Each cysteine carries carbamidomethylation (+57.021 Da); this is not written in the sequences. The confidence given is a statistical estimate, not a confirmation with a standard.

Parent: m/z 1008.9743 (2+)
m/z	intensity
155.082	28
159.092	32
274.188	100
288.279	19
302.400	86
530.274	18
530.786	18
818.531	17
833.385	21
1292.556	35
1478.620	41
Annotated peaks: 274.19: y2+ +VR, 833.39: y8+, 1292.56: y12+, 1478.62: y13+ +W, 155.08: b2+ +GP, 159.09: imm. W
Interpretation: GPLTGIWGSWENASGDDVR
Confidence: 90%
Molecular formula: C88H129N25O30 | Calculated mass: 2015.9337 Da | Bonds covered: 5 of 18 | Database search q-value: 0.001

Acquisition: Digest: trypsin. Instrument: Orbitrap Fusion. The software merged each recognised isotope cluster into one peak at charge 1.